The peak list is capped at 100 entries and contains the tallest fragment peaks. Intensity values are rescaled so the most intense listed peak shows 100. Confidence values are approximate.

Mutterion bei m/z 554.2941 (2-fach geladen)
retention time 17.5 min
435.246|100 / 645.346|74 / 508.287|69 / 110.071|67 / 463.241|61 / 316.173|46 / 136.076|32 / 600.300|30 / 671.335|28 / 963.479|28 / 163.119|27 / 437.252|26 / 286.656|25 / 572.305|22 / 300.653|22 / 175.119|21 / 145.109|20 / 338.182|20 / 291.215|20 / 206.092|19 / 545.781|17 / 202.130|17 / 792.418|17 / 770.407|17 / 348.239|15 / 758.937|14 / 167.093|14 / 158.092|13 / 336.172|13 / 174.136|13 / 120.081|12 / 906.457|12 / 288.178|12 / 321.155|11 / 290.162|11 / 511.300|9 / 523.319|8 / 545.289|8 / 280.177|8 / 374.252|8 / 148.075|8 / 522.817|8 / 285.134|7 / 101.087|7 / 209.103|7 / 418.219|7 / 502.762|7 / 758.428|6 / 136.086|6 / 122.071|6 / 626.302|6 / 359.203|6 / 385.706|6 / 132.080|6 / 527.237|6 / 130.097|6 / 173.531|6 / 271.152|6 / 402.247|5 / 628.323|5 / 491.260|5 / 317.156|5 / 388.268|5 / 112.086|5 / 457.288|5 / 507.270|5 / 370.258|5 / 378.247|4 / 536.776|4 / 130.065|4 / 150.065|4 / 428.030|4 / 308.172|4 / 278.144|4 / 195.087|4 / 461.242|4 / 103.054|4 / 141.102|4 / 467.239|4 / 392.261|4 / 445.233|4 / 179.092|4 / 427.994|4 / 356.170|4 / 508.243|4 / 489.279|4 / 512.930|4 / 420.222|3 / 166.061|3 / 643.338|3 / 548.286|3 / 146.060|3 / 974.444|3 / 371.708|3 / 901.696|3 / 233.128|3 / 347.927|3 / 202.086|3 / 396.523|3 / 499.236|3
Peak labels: 175.119 y1+, 338.182 y2+, 437.252 y3+, 508.287 y4+, 645.346 y5+, 792.418 y6+, 906.457 y7+, 202.130 b1+, 316.173 b2+, 463.241 b3+, 600.300 b4+, 300.653 b4++, 671.335 b5+, 336.172 b5++, 770.407 b6+, 385.706 b6++, 467.239 b7++, 158.092 y1-NH3+, 321.155 y2-NH3+, 420.222 y3-NH3+, 491.260 y4-NH3+, 628.323 y5-NH3+, 445.233 b3-H2O+, 174.136 a1+, 288.178 a2+, 435.246 a3+, 572.305 a4+, 643.338 a5+, 545.289 precursor-H2O++, 545.781 precursor-NH3++, 209.103 internal-HA, 285.134 internal-FH, 308.172 internal-HAV, 356.170 internal-FHA, 110.071 imm(H), 112.086 imm(R-NH3), 120.081 imm(F), 136.076 imm(Y), 145.109 whole tag
Proposed peptides: {"[iTRAQ4plex]-GNFHAVYR": "almost certain, 99%"}
Backbone bonds with an ion: 7 of 7 | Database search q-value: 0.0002 | Protein's organism: Homo sapiens | Order not shown by the fragments: none

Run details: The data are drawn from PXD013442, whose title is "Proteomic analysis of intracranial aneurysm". Material from Homo sapiens was analysed. Sample details: material: brain vessel tissue; groups in itraq mix: control and three intracranial aneurysm subgroups (pooled). The sample was digested using trypsin. Spectra from LTQ Orbitrap, fragmentation method HCD.